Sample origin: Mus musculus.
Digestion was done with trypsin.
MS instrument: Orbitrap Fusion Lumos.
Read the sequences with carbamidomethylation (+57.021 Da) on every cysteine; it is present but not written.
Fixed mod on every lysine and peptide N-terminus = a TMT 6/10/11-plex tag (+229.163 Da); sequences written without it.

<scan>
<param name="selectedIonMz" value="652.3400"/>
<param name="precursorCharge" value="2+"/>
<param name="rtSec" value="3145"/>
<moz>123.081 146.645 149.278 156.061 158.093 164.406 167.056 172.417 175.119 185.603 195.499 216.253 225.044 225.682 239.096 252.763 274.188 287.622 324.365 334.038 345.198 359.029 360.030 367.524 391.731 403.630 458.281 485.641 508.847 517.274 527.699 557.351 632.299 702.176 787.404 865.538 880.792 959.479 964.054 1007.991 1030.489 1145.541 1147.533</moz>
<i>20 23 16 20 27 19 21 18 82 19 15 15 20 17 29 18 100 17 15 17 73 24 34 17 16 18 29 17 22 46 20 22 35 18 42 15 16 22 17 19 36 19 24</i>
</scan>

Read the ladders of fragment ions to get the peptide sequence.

Precursor at m/z 652.3400 and 2+, hence neutral mass 1302.665 Da.

The y series is read from the C-terminus and starts from water plus a proton (19.018):
y1 175.119: +156.101 = R
y2 274.188: +99.069 = V
y4 517.274: +243.086 = maybe D + Q, or E + N, or G + W; order not shown
y5 632.299: +115.025 = D
y(n) 959.479: +327.180 = a gap of unknown composition
MH+ minus the last y ion: 344.19 = D with the terminal +229.16

The b ions, taken from the N-terminus, build up from a proton (1.007):
b1 345.198: +344.191 = D with the terminal +229.16
b2 458.281: +113.083 = L/I
b3 557.351: +99.070 = V
b5 787.404: +230.053 = perhaps D + D
b7 1030.489: +243.085 = maybe D + Q, or E + N, or G + W; order not shown
The last b ion falls 255.17 short of MH+ minus water, which corresponds to maybe R + V; order not shown

Joining the ladders at b 557.351 and y 632.299: 115.03 = D

So far the sequence reads DLVDD<gap 243.085>VR, with masses in place of the unread parts. I and L are not distinguished.

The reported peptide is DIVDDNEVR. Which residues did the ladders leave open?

NE accounts for the 243.085 gap (calc. 243.086).
Total: 1302.662 Da calculated, 1302.665 Da from the precursor.

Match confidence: 0.99
Explained peaks: y1-NH3 (158.093), y1 (175.119), y2 (274.188), b1 (345.198), b2 (458.281), y4 (517.274), b3 (557.351), y5 (632.299), b5 (787.404), y8 (959.479), b7 (1030.489)